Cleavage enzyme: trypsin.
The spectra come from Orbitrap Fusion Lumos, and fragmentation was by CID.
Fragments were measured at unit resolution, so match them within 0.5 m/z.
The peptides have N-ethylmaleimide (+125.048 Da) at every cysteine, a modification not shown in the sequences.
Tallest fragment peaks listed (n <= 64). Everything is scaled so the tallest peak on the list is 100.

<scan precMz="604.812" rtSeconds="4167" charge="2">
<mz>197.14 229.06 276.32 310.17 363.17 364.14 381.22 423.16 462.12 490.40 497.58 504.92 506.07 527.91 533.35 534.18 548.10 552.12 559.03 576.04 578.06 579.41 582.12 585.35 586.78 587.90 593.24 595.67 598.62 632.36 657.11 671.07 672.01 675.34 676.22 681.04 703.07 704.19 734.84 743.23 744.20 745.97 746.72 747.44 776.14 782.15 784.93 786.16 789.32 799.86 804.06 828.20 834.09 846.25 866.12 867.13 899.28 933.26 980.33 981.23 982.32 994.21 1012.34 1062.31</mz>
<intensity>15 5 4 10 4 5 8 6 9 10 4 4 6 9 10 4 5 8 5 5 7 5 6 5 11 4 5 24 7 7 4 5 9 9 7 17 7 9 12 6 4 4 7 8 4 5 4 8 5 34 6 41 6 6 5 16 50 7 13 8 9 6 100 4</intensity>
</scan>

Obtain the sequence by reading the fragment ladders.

A neutral mass of 1207.609 Da follows from the precursor at m/z 604.812 with charge 2+.

The y series goes from the C-terminus, and its starting value is water plus a proton (19.018):
y ion 423.16: +404.14 = a gap, not read here
y ion 552.12: +128.96 = E
y ion 681.04: +128.92 = E
y ion 828.20: +147.16 = F
y ion 899.28: +71.08 = A
y ion 1012.34: +113.06 = L/I
From the last y ion to the whole peptide (MH+): 196.28 = a gap (could be P + V, in either order)

The b series goes from the N-terminus, and its starting value is a proton (1.007):
b2 197.14: +196.13 = a gap (could be P + V, in either order)
b3 310.17: +113.03 = L/I
b4 381.22: +71.05 = A
b6 657.11: +275.89 = a gap (could be E + F, or E + M(+15.99), or L/I + Y, in either order)
b7 786.16: +129.05 = E
b8 933.26: +147.10 = F
b9 1062.31: +129.05 = E
Subtracting water and the last b ion from MH+: 128.30 = K/Q

Putting the steps together: (196.13 Da)LAFEEFE(K/Q). This is not a full sequence. Each L may be isoleucine.

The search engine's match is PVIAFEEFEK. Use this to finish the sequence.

196.13 = PV (calculated 196.121)
The whole peptide comes to 1207.612 Da, against 1207.609 measured.

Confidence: secure
Peak annotations:
423.16 → y3
552.12 → y4
681.04 → y5
828.20 → y6
899.28 → y7
1012.34 → y8
197.14 → b2
310.17 → b3
381.22 → b4
657.11 → b6
786.16 → b7
933.26 → b8
1062.31 → b9
363.17 → b4-H2O
595.67 → parent-H2O(2+)